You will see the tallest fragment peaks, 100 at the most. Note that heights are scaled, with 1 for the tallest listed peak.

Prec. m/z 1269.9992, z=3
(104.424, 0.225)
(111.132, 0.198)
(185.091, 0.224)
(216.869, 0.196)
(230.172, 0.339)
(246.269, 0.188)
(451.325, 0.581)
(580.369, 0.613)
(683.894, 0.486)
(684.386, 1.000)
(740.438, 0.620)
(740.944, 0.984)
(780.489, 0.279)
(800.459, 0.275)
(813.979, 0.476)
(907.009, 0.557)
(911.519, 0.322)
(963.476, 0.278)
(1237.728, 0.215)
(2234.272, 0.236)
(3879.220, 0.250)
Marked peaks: {"451.325": "y1 +K[TMTpro]", "580.369": "y2 +E", "780.489": "y4 +SI", "911.519": "y5 +M", "1237.728": "b5", "683.894": "b6(2+) +E", "740.438": "b7(2+) +L", "813.979": "b8(2+) +F", "907.009": "b10(2+) +AD", "740.944": "b7(2+) 13C"}
Top candidate: [TMTpro]-K[TMTpro]EELEELFADAPSLGAEAGDTDMSIEK[TMTpro]
Confidence: fairly high
Calculated mass: 3806.9594 Da; Mass error: +4.3 ppm; Share of listed intensity explained: 60%; Cleavages seen: 9 of 26; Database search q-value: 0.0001; Stretches of unproven order: K1-E5, A9-D10, A11-D22, S24-I25

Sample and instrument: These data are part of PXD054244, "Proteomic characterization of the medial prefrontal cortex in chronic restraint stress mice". Taxon: Mus musculus. Recorded for this sample: material: medial prefrontal cortex. Protease used: trypsin. Source instrument: Orbitrap Fusion Lumos.